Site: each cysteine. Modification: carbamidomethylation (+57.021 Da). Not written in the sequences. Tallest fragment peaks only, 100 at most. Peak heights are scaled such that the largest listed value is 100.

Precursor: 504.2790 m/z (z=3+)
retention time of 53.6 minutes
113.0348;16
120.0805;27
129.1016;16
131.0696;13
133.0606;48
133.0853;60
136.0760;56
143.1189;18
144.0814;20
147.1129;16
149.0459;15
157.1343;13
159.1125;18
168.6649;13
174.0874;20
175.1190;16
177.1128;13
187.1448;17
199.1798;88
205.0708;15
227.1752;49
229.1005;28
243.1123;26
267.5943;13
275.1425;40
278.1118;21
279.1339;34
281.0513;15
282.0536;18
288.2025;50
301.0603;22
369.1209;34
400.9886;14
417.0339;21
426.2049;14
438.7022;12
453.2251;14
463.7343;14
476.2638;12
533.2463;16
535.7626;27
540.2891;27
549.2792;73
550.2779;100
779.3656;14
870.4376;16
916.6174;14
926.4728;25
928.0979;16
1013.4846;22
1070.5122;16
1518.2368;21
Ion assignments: 175.12: y(1) +R; 288.20: y(2) +L; 540.29: y(4) +HD; 926.47: y(8); 463.73: y(8)(2+); 1013.48: y(9) +S; 1070.51: y(10) +G; 535.76: y(10)(2+); 227.18: b(2) +LL; 199.18: a(2)
Match: LLITGSGSELHDLR
P(correct): 0.99
PTMs: none | Formula: C65H111N19O22 | Precursor mass error: +0.0 ppm | Cleavages seen: 7 of 13 | Protein match: Dimethylglycine dehydrogenase, mitochondrial (DMGDH, Q9UI17) | Neutral mass: 1509.815 Da | Specificity: one end was not made by the enzyme | Order taken from the database: I3-T4, G7-L10, H11-D12

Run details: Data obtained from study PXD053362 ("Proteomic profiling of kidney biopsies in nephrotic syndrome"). Biological source: Homo sapiens. Conditions of this sample: material: laser-microdissected kidney biopsy tissue (FFPE); clinical group: idiopathic nephrotic syndrome. Enzymatic digestion was performed using trypsin. Run on Orbitrap Exploris 480, fragmented with HCD.